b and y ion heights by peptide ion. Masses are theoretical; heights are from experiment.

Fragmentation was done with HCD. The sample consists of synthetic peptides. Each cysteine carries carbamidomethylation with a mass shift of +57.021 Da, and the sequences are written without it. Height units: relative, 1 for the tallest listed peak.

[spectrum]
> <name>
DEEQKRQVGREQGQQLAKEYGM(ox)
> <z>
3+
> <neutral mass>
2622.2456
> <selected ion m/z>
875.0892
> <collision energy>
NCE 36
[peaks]
990.996 : 1.00 (b17^2); 223.075 : 0.84 (y2)
1055.043 : 0.71 (b18^2); 166.053 : 0.63 (y1)
898.935 : 0.51 (b15^2); 955.477 : 0.49 (b16^2)
1119.565 : 0.37 (b19^2); 834.906 : 0.30 (b14^2)
386.138 : 0.29 (y3); 245.077 : 0.14 (b2)
643.276 : 0.13 (y5); 678.337 : 0.11 (b11^2)
786.374 : 0.11 (b6); 322.141 : 0.10 (y5^2)
714.313 : 0.09 (y6); 742.366 : 0.09 (b12^2)
770.877 : 0.09 (b13^2); 827.397 : 0.09 (y7)
374.119 : 0.06 (b3); 478.231 : 0.06 (y8^2)
613.815 : 0.06 (b10^2); 1229.607 : 0.06 (b21^2)
1013.501 : 0.04 (b8); 1201.096 : 0.04 (b20^2)
515.181 : 0.03 (y4); 855.417 : 0.03 (y15^2)

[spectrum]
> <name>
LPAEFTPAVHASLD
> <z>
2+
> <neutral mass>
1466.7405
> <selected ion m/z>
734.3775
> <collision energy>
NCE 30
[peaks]
809.415 : 1.00 (y8); 677.836 : 0.82 (y13^2)
542.257 : 0.71 (y5); 532.282 : 0.62 (b10^2)
211.144 : 0.57 (b2); 611.317 : 0.51 (b12^2)
910.463 : 0.48 (y9); 411.224 : 0.47 (b4)
1257.611 : 0.46 (y12); 1057.531 : 0.42 (y10)
567.801 : 0.37 (b11^2); 282.181 : 0.35 (b3)
1186.574 : 0.34 (y11); 926.498 : 0.30 (b9)
641.325 : 0.25 (y6); 659.340 : 0.23 (b6)
134.045 : 0.20 (y1); 1354.664 : 0.14 (y13)
247.129 : 0.13 (y2); 712.362 : 0.13 (y7)
756.393 : 0.11 (b7); 405.211 : 0.09 (y8^2)
558.292 : 0.08 (b5); 667.859 : 0.07 (b13^2)

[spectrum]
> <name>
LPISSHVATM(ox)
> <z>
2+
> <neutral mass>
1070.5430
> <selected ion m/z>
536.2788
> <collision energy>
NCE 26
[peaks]
479.737 : 1.00 (y9^2); 861.413 : 0.27 (y8)
748.329 : 0.26 (y7); 166.053 : 0.20 (y1)
267.101 : 0.19 (y2); 211.144 : 0.17 (b2)
958.466 : 0.14 (y9); 805.457 : 0.13 (b8)
906.504 : 0.09 (b9); 338.138 : 0.08 (y3)
734.420 : 0.08 (b7); 324.228 : 0.04 (b3)
453.756 : 0.04 (b9^2); 661.297 : 0.04 (y6)
431.210 : 0.03 (y8^2); 635.351 : 0.03 (b6)
411.260 : 0.02 (b4); 437.206 : 0.02 (y4)
574.265 : 0.02 (y5); 367.713 : 0.01 (b7^2)
403.232 : 0.01 (b8^2)

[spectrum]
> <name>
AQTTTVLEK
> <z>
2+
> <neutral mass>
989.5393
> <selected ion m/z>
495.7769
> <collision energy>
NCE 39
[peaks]
389.239 : 1.00 (y3); 200.103 : 0.95 (b2)
147.113 : 0.69 (y1); 276.155 : 0.61 (y2)
791.451 : 0.61 (y7); 488.308 : 0.45 (y4)
589.356 : 0.36 (y5); 690.403 : 0.27 (y6)
301.151 : 0.09 (b3)

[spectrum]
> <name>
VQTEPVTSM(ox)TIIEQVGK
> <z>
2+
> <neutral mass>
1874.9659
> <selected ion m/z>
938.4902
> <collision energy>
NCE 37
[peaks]
228.134 : 1.00 (b2); 673.388 : 0.35 (y6)
329.182 : 0.33 (b3); 204.134 : 0.30 (y2)
560.304 : 0.28 (y5); 303.203 : 0.20 (y3)
431.261 : 0.14 (y4); 887.520 : 0.13 (y8)
786.472 : 0.11 (y7); 1222.635 : 0.11 (y11)
1418.756 : 0.11 (y13); 147.113 : 0.08 (y1)
1034.555 : 0.08 (y9); 1121.587 : 0.07 (y10)
561.297 : 0.04 (y10^2); 709.882 : 0.04 (y13^2)
458.225 : 0.03 (b4)

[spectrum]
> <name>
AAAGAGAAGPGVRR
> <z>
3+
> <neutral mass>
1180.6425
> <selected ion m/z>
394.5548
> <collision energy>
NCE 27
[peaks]
520.291 : 1.00 (y12^2); 484.773 : 0.75 (y11^2)
420.744 : 0.37 (y9^2); 143.081 : 0.27 (b2)
456.262 : 0.20 (y10^2); 555.810 : 0.13 (y13^2)
392.233 : 0.07 (y8^2); 356.714 : 0.06 (y7^2)
214.119 : 0.04 (b3); 271.140 : 0.04 (b4)
321.196 : 0.04 (y6^2); 175.119 : 0.03 (y1)
292.685 : 0.01 (y5^2); 641.384 : 0.01 (y6)
712.421 : 0.01 (y7)

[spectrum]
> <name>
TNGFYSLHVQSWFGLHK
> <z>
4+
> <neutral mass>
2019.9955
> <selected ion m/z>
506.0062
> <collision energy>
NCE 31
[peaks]
801.415 : 1.00 (y13^2); 454.277 : 0.76 (y4)
601.346 : 0.72 (y5); 719.883 : 0.59 (y12^2)
619.825 : 0.48 (y10^2); 284.172 : 0.42 (y2)
216.098 : 0.37 (b2); 874.457 : 0.27 (y7)
1002.516 : 0.26 (y8); 1101.584 : 0.17 (y9)
534.612 : 0.15 (y13^3); 676.367 : 0.14 (y11^2)
787.425 : 0.13 (y6); 301.176 : 0.12 (y5^2)
273.119 : 0.10 (b3); 147.113 : 0.09 (y1)
480.258 : 0.09 (y12^3); 201.120 : 0.08 (y5^3)
397.256 : 0.07 (y3); 1019.495 : 0.06 (b9)
874.949 : 0.05 (y14^2); 1238.643 : 0.05 (y10)
437.732 : 0.04 (y7^2); 227.642 : 0.03 (y4^2)
394.216 : 0.03 (y6^2)

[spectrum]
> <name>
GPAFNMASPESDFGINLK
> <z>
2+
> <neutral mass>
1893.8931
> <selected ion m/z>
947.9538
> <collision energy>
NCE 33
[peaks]
1119.568 : 1.00 (y10); 1206.600 : 0.64 (y11)
226.119 : 0.46 (b3); 1277.637 : 0.45 (y12)
374.240 : 0.35 (y3); 691.414 : 0.33 (y6)
544.345 : 0.27 (y5); 155.081 : 0.24 (b2)
893.473 : 0.16 (y8); 1522.721 : 0.14 (y14)
147.113 : 0.12 (y1); 1408.678 : 0.12 (y13)
806.441 : 0.10 (y7); 373.187 : 0.09 (b4)
487.230 : 0.09 (b5); 618.270 : 0.09 (b6)
260.197 : 0.05 (y2); 487.324 : 0.05 (y4)
689.308 : 0.04 (b7); 776.340 : 0.03 (b8)

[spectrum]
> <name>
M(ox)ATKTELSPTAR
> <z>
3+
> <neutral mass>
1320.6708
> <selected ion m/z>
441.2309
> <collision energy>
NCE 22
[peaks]
444.257 : 1.00 (y4); 222.632 : 0.50 (y4^2)
531.289 : 0.32 (y5); 439.718 : 0.23 (b8^2)
266.148 : 0.18 (y5^2); 396.202 : 0.15 (b7^2)
552.306 : 0.15 (y10^2); 587.825 : 0.11 (y11^2)
678.313 : 0.11 (b6); 791.397 : 0.09 (b7)
347.204 : 0.08 (y3); 219.080 : 0.07 (b2)
339.660 : 0.06 (b6^2); 644.373 : 0.06 (y6)
878.429 : 0.05 (b8); 322.690 : 0.02 (y6^2)
501.783 : 0.02 (y9^2); 246.156 : 0.01 (y2)
874.463 : 0.01 (y8)

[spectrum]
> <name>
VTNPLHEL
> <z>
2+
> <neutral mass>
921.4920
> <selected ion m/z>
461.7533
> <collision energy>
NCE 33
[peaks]
398.203 : 1.00 (y3); 608.340 : 0.79 (y5)
201.123 : 0.41 (b2); 722.383 : 0.30 (y6)
823.431 : 0.23 (y7); 511.287 : 0.13 (y4)
304.674 : 0.12 (y5^2); 132.102 : 0.06 (y1)
412.219 : 0.03 (b4)

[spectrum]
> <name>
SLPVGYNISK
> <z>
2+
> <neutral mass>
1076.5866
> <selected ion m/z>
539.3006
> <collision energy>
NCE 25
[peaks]
439.243 : 1.00 (y8^2); 877.478 : 0.14 (y8)
681.357 : 0.08 (y6); 201.123 : 0.05 (b2)
780.425 : 0.03 (y7)

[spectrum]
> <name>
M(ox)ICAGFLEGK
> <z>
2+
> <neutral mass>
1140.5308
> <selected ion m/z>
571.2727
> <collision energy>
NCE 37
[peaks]
204.134 : 1.00 (y2); 881.419 : 0.77 (y8)
446.261 : 0.58 (y4); 650.351 : 0.55 (y6)
721.388 : 0.55 (y7); 333.177 : 0.53 (y3)
261.127 : 0.31 (b2); 421.157 : 0.31 (b3)
147.113 : 0.28 (y1); 593.329 : 0.21 (y5)
994.503 : 0.11 (y9); 492.194 : 0.03 (b4)
441.213 : 0.02 (y8^2)

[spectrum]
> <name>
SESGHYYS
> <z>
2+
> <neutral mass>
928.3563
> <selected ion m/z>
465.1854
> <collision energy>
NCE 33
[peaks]
217.082 : 1.00 (b2); 713.289 : 0.69 (y6)
269.113 : 0.29 (y2); 569.235 : 0.26 (y4)
498.194 : 0.18 (b5); 626.257 : 0.16 (y5)
661.258 : 0.14 (b6); 824.321 : 0.09 (b7)
432.177 : 0.07 (y3); 842.332 : 0.06 (y7)
304.114 : 0.03 (b3)

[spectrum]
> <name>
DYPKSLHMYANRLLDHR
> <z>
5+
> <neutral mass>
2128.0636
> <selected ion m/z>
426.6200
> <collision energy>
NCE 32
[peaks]
312.178 : 1.00 (y2); 579.312 : 0.26 (y9^2)
175.119 : 0.20 (y1); 644.833 : 0.17 (y10^2)
475.910 : 0.14 (y11^3); 497.781 : 0.12 (y8^2)
585.314 : 0.12 (y14^3); 542.616 : 0.09 (y13^3)
713.362 : 0.08 (y11^2); 156.593 : 0.03 (y2^2)
279.098 : 0.03 (b2); 462.262 : 0.03 (y7^2)
813.420 : 0.03 (y13^2); 427.205 : 0.02 (y3)
540.289 : 0.02 (y4); 653.373 : 0.02 (y5)
769.904 : 0.02 (y12^2); 430.224 : 0.01 (y10^3)
513.605 : 0.01 (y12^3)